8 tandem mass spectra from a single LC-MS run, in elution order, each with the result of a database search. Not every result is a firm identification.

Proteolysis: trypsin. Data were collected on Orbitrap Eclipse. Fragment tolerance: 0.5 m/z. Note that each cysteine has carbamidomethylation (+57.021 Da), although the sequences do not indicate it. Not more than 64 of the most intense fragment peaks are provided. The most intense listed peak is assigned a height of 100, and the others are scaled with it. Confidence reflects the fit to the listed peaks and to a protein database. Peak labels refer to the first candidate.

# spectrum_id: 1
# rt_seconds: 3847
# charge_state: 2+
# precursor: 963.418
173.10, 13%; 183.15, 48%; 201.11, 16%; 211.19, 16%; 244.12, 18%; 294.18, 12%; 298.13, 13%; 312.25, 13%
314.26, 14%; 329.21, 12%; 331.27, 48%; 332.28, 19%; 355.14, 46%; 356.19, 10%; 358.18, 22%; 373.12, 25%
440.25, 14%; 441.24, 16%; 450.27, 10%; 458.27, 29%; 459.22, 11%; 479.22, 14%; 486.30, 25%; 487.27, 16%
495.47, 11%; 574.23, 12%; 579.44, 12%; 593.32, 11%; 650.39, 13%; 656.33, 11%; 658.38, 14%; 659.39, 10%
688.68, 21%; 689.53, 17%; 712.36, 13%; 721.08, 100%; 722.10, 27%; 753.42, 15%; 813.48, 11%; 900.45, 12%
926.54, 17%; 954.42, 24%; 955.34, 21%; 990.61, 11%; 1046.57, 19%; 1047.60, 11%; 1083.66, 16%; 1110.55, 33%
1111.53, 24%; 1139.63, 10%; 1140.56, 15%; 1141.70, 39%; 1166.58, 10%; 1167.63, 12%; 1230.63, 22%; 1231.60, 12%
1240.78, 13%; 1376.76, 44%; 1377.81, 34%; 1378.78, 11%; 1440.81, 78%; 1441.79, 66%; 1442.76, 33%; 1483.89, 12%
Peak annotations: 331.27 is y3, 593.32 is y5, 753.42 is y6, 1083.66 is y9, 1230.63 is y10, 1440.81 is y12, 721.08 is y12++, 201.11 is b2, 373.12 is b4, 486.30 is b5, 314.26 is y3-NH3, 183.15 is b2-H2O, 298.13 is b3-H2O, 355.14 is b4-H2O, 173.10 is a2, 458.27 is a5, 1231.60 is y10 isotope, 1441.79 is y12 isotope
Peptide matches: {"EAN(+0.98)GLPIM(+15.99)ESNCFDPSK": "near certain, 98%"}

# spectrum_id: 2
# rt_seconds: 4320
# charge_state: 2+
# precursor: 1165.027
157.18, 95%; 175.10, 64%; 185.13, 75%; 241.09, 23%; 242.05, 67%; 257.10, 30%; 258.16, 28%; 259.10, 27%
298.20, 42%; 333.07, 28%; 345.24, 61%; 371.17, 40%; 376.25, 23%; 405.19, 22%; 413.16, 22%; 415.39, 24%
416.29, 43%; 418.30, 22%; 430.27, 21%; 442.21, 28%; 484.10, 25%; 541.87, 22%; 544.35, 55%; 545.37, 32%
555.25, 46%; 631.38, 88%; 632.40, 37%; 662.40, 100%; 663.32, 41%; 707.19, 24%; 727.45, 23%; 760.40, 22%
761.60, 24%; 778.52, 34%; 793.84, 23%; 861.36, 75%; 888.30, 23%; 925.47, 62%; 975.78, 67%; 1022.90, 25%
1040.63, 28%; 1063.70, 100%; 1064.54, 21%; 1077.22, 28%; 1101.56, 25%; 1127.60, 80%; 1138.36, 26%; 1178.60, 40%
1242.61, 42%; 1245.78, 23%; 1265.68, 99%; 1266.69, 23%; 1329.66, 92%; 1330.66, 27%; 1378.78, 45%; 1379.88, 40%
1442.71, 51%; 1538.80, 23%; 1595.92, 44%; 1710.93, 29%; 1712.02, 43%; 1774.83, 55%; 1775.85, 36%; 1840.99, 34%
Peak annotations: 175.10 is y1, 345.24 is y3, 416.29 is y4, 544.35 is y5, 631.38 is y6, 778.52 is y7, 925.47 is y8, 1040.63 is y9, 1127.60 is y10, 1242.61 is y11, 1329.66 is y12, 1442.71 is y13, 1774.83 is y16, 888.30 is y16++, 185.13 is b2, 298.20 is b3, 555.25 is b5, 727.45 is b7, 760.40 is y7-H2O, 157.18 is a2, 632.40 is y6 isotope, 1330.66 is y12 isotope, 1775.85 is y16 isotope
Peptide matches: {"AILQEN(+0.98)GCLSDSDM(+15.99)FSQAGLR": "very likely, 95%"}

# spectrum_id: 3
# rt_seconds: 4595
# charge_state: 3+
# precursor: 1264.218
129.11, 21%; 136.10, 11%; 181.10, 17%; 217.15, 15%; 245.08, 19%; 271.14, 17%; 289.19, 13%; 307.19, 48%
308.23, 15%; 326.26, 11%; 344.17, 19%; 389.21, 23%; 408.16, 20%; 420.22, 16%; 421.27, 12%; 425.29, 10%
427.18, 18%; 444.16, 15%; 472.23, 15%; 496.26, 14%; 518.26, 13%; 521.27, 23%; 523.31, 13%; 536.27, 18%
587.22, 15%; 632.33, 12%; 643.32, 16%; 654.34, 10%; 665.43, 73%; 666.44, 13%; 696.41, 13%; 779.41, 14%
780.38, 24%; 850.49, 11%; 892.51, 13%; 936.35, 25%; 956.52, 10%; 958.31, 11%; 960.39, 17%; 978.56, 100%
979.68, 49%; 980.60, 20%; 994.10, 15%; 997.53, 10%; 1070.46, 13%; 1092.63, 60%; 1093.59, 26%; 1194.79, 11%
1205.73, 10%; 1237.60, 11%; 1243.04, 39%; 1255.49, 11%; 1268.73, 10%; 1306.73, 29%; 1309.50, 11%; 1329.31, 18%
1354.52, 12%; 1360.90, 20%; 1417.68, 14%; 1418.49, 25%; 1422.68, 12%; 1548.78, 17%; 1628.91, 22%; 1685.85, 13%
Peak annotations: 307.19 is y2, 420.22 is y3, 521.27 is y4, 665.43 is y6, 780.38 is y7, 978.56 is y9, 1092.63 is y10, 1205.73 is y11, 1306.73 is y12, 1685.85 is y15, 936.35 is y17++, 1194.79 is y22++, 1360.90 is y25++, 1417.68 is y26++, 245.08 is b2, 408.16 is b3, 536.27 is b4, 696.41 is b5, 956.52 is b7, 1070.46 is b8, 1255.49 is b10, 960.39 is b16++, 129.11 is y1-H2O, 289.19 is y2-H2O, 518.26 is b4-H2O, 1237.60 is b10-H2O, 217.15 is a2, 136.10 is imm. Y, 666.44 is y6 isotope, 979.68 is y9 isotope, 1093.59 is y10 isotope
Peptide matches: {"M(+15.99)PYQCFINGQFTDADDGKTYDTINPTDGSTICK at M+1": "near certain, 98%"}

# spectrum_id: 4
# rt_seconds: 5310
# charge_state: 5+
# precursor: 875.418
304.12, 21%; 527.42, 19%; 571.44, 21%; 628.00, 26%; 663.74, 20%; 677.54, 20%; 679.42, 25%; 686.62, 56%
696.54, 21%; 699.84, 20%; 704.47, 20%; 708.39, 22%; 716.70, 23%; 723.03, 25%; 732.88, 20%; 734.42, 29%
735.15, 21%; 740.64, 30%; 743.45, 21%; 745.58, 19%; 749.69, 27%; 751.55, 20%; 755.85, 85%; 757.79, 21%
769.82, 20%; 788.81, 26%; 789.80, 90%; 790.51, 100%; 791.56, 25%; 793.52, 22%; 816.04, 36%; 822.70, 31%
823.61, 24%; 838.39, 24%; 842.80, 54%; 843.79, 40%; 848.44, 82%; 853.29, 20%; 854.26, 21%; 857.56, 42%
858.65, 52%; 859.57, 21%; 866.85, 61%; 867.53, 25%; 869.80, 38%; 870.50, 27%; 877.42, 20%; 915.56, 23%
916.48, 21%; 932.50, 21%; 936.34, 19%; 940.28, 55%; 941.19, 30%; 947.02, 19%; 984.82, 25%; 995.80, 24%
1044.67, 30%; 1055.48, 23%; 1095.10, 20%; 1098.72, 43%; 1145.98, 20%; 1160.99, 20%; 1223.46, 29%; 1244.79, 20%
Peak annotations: 304.12 is y2, 696.54 is y6, 932.50 is y8, 743.45 is y13++, 751.55 is y19+++, 1223.46 is y21++, 816.04 is y21+++, 848.44 is y22+++, 867.53 is y23+++, 1044.67 is b9, 571.44 is b10++, 628.00 is b11++, 677.54 is b12++
Peptide matches: {"DHLPPPEEEPLVLM(+15.99)CGPPPMIQYACLPN(+0.98)LDHVGHPTER": "likely, 80%", "none of these": "long shot, 20%"}

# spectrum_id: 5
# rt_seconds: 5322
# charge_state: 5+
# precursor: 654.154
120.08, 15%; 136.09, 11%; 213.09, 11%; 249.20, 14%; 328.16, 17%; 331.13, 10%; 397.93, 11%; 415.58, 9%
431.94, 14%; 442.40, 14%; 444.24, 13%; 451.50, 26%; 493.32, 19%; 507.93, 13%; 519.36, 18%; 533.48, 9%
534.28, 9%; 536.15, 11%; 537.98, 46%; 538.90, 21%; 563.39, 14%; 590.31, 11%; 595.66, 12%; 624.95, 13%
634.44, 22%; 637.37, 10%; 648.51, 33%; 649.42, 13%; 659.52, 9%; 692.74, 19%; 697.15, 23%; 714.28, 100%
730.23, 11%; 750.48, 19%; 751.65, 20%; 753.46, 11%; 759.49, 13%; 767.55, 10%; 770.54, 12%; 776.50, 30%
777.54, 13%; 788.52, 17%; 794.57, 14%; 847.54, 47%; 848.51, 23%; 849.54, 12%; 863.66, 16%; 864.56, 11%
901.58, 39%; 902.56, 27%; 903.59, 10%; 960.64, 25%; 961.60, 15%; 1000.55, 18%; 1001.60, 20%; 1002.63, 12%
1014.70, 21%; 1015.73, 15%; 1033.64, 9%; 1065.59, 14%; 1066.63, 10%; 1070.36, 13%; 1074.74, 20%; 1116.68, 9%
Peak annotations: 563.39 is y4, 634.44 is y5, 431.94 is y7++, 1074.74 is y9, 537.98 is y9++, 794.57 is y14++, 648.51 is y17+++, 1070.36 is y19++, 493.32 is b5, 590.31 is b6, 788.52 is b8, 901.58 is b9, 451.50 is b9++, 1014.70 is b10, 507.93 is b10++, 960.64 is y8-NH3, 1001.60 is b19-H2O++, 120.08 is imm. F, 902.56 is b9 isotope, 961.60 is y8-NH3 isotope, 1015.73 is b10 isotope
Peptide matches: {"AVHANPPTLLLPVAHM(+15.99)LEVGDPDDLAFLRK at M+1": "near certain, 99%"}

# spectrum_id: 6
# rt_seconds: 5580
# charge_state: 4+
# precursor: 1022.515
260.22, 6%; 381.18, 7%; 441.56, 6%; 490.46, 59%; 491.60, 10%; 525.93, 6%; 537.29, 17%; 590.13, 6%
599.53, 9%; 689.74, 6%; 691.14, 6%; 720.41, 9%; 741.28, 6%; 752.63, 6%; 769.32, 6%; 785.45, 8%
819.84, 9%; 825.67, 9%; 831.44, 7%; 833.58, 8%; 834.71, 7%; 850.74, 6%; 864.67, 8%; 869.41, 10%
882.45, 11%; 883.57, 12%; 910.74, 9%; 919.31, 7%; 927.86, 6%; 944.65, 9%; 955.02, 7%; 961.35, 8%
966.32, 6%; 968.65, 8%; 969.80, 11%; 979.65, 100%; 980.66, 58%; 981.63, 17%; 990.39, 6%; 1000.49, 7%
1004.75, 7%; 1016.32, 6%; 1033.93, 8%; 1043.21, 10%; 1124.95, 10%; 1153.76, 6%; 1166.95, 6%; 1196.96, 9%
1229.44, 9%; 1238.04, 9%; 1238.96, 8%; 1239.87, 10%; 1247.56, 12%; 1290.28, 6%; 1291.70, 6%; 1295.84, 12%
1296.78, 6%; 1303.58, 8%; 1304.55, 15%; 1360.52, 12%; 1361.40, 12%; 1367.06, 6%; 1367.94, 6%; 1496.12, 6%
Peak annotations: 260.22 is y2, 599.53 is y5, 785.45 is y7, 882.45 is y8, 979.65 is y9, 490.46 is y9++, 537.29 is b5, 590.13 is b11++, 1291.70 is b12, 869.41 is b16++, 969.80 is b18++, 1043.21 is b19++, 1196.96 is b22++, 1247.56 is b23++, 1360.52 is b25++, 864.67 is y8-H2O, 1238.04 is b23-H2O++, 1124.95 is b20++ or y21++, 980.66 is y9 isotope
Peptide matches: {"GHDKVPGAWTEINGQM(+15.99)VTFYGSTLLNSSVPPGEPLEIK at M+2": "likely, 75%", "GHDKVPGAWTEIN(+0.98)GQM(+15.99)VTFYGSTLLNSSVPPGEPLEIK at M+1": "long shot, 20%"}
A deamidated peptide is hard to tell from a heavier isotope of the unmodified one.

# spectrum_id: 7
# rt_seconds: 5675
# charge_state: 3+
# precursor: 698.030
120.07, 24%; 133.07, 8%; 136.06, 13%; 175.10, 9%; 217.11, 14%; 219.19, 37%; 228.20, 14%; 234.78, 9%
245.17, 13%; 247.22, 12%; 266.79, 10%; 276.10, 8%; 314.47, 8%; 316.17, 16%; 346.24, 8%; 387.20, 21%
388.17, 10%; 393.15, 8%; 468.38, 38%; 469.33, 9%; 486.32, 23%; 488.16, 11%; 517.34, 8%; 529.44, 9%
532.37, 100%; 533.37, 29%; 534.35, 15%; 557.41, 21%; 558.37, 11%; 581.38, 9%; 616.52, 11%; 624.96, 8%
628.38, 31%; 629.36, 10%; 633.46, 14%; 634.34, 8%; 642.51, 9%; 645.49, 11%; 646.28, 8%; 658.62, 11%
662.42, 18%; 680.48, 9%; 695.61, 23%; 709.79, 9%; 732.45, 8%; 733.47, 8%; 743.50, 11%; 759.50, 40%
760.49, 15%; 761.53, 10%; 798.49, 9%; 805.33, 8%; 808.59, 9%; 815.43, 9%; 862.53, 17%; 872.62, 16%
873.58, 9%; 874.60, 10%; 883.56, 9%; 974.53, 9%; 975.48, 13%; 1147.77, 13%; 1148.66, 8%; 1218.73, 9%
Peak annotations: 175.10 is y1, 532.37 is y4, 266.79 is y4++, 645.49 is y5, 760.49 is y6, 873.58 is y7, 517.34 is y8++, 1147.77 is y9, 1218.73 is y10, 247.22 is b2, 633.46 is b6, 732.45 is b7, 874.60 is b9, 628.38 is y5-NH3, 314.47 is y5-H2O++, 743.50 is y6-NH3, 219.19 is a2, 120.07 is imm. F, 533.37 is y4 isotope, 629.36 is y5-NH3 isotope, 1148.66 is y9 isotope
Peptide matches: {"FVPFAAVAAANCIN(+0.98)IPLM(+15.99)R": "toss-up, 60%", "FVPFAAVAAAN(+0.98)CINIPLM(+15.99)R": "long shot, 25%", "none of these": "long shot, 15%"}
These differ only in where the modification sits.

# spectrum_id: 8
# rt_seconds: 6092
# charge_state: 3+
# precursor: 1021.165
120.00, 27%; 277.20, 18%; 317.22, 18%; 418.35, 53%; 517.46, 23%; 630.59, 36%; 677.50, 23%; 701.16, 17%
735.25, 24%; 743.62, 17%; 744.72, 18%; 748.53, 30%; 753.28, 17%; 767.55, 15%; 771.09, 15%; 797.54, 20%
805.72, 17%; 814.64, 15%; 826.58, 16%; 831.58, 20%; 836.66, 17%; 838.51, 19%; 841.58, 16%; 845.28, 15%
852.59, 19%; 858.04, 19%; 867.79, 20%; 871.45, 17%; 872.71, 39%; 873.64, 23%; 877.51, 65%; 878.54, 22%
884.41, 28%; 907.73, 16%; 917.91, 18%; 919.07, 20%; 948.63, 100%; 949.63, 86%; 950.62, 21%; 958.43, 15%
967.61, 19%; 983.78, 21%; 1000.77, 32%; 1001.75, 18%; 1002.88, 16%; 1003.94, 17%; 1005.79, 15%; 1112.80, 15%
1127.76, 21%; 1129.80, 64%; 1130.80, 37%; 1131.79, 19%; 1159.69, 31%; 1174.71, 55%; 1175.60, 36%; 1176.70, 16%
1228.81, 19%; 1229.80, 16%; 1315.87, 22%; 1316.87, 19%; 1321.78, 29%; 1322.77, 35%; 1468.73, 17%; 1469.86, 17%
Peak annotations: 317.22 is y3, 418.35 is y4, 517.46 is y5, 630.59 is y6, 743.62 is y7, 872.71 is y8, 1000.77 is y9, 1129.80 is y10, 1228.81 is y11, 1315.87 is y12, 277.20 is b2, 1322.77 is b23++, 983.78 is y9-NH3, 1112.80 is y10-NH3, 677.50 is b6-H2O, 748.53 is b7-H2O, 877.51 is b8-H2O, 948.63 is b9-H2O, 1174.71 is b11-H2O, 1321.78 is b12-H2O, 873.64 is y8 isotope, 1001.75 is y9 isotope, 1130.80 is y10 isotope, 1175.60 is b11-H2O isotope, 1229.80 is y11 isotope, 1316.87 is y12 isotope
Peptide matches: {"Q(+0.98)FAPIHAEAPEFMEM(+15.99)SVEQEILVTGIK": "likely, 75%", "QFAPIHAEAPEFMEM(+15.99)SVEQ(+0.98)EILVTGIK": "long shot, 5%", "none of these": "long shot, 20%"}
These differ only in where the modification sits.